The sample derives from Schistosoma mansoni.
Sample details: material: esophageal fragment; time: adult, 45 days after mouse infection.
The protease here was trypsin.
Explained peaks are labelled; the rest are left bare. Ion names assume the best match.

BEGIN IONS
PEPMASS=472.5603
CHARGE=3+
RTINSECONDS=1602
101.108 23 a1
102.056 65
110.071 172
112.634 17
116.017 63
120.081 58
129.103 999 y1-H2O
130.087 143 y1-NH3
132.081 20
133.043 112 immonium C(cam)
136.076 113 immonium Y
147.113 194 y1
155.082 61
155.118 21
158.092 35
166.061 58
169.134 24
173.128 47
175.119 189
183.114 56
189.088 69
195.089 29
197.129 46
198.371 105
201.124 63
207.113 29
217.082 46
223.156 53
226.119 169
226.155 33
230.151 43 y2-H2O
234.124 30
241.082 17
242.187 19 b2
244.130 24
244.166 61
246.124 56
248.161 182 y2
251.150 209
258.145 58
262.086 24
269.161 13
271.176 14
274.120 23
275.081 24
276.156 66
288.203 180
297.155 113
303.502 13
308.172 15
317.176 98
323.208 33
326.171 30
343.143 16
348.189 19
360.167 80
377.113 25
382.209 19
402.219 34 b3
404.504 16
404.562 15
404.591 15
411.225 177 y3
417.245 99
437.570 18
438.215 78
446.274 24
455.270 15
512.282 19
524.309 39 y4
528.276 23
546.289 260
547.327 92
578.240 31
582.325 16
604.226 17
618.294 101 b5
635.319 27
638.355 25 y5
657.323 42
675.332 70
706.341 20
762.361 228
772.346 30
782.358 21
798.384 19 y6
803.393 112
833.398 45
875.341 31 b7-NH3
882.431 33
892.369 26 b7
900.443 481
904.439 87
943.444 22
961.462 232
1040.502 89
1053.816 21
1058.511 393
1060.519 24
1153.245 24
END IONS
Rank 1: KIC(+57.02)TDC(+57.02)NIYTK
How sure: fairly high
Formula: C59H98N16O20S2
Error: +0.4 ppm
Bond coverage: 8 of 10
Protein match: P25 alpha-related (G4LUA3)
Location: 29-39
Protein's organism: Schistosoma mansoni
Observed mass: 1414.659 Da
Residues the ladder does not order: K1-I2, T4-D5
Looks chimeric with: IDKPGAASEEELR (3+, m/z 472.24): y1 175.12, y2 288.20, y3 417.25, y4 546.29, b6 582.33, y5 675.33, y6 762.36, y7 833.40, y8 904.44, y9 961.46, y10 1058.51